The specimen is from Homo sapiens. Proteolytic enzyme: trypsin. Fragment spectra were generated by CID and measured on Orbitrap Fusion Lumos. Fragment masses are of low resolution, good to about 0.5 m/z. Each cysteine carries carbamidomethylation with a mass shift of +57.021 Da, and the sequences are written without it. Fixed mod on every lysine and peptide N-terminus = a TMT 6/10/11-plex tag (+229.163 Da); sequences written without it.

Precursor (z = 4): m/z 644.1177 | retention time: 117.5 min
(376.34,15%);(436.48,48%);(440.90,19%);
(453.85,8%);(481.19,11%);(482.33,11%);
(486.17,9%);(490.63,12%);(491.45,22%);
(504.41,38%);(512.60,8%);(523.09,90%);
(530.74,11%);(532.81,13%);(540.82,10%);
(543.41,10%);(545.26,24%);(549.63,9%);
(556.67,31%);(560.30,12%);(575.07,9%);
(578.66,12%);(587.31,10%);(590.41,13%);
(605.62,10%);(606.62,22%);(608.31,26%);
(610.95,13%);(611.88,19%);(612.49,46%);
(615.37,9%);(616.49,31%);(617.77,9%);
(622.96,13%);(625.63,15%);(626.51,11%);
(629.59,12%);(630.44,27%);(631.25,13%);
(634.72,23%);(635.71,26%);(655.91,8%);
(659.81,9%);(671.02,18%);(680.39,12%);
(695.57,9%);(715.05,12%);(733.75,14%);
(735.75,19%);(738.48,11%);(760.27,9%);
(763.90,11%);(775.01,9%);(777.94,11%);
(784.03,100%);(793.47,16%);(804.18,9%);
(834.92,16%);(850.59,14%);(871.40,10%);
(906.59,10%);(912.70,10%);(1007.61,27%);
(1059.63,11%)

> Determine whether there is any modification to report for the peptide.
No, nothing to report.

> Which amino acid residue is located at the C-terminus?
Lysine, K.

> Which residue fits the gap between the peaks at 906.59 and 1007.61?
The spacing comes out at 101.02. That corresponds to threonine (T), residue mass 101.05.

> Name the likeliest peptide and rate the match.
LASEYLTPEEMVTFKK (99%)

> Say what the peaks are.
784.03 is y9++; 523.09 is y9+++; 612.49 is b4-H2O; 504.41 is b7++; 556.67 is y10+++; 630.44 is b4; 1007.61 is b7; 606.62 is y6++; 735.75 is y8++; 793.47 is b5; 376.34 is y1; 631.25 is b4 iso1; 906.59 is b6

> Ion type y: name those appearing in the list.
y1, y6, y8, y9 and y10.

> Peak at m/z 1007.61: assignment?
At m/z 1007.61: b7, corresponding to the first 7 residues (LASEYLT), charge 1+.